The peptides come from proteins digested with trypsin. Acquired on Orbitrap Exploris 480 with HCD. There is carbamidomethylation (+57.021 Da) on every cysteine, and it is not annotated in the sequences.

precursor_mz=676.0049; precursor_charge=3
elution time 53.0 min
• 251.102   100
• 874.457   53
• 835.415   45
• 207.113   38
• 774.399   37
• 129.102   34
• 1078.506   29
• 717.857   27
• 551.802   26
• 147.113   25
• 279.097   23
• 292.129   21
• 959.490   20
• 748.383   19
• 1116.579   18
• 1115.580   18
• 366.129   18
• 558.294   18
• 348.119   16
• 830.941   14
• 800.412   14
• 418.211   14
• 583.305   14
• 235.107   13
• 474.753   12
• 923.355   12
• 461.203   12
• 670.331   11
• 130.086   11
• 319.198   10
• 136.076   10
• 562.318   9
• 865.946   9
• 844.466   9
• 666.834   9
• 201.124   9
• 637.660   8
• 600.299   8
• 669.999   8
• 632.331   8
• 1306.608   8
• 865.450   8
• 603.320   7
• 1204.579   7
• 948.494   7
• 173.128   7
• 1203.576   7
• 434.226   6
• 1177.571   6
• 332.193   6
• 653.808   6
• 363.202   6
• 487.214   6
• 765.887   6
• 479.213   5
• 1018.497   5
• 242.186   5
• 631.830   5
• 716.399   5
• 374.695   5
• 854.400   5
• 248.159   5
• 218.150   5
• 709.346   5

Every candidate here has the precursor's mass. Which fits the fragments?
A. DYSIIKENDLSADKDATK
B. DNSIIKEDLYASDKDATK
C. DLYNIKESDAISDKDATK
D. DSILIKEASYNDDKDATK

Option A. Ion matches (b and y): 23 for A, 9 for B, 9 for C and 6 for D.

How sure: very high, 99%
Explained peaks: 251.102 (a2), 874.457 (y16^2), 835.415 (y8), 774.399 (y14^2), 129.102 (y1-H2O), 1078.506 (b9), 717.857 (y13^2), 147.113 (y1), 279.097 (b2), 748.383 (y7), 366.129 (b3), 348.119 (b3-H2O), 830.941 (y15^2), 418.211 (y8^2), 583.305 (y16^3), 474.753 (y9^2), 461.203 (b4-H2O), 670.331 (precursor-NH3^3), 130.086 (y1-NH3), 319.198 (y3), 136.076 (imm Y), 562.318 (y5), 865.946 (y16-NH3^2), 201.124 (SI internal), 637.660 (y17^3), 669.999 (precursor-H2O^3), 1306.608 (y12), 865.450 (y16-H2O^2), 948.494 (y9), 173.128 (SI-CO internal), 434.226 (y4), 1177.571 (y11), 653.808 (y12^2), 487.214 (KEND internal), 765.887 (y14-NH3^2), 479.213 (b4), 242.186 (IK internal), 374.695 (y7^2), 854.400 (b15^2), 248.159 (y2), 709.346 (y13-NH3^2)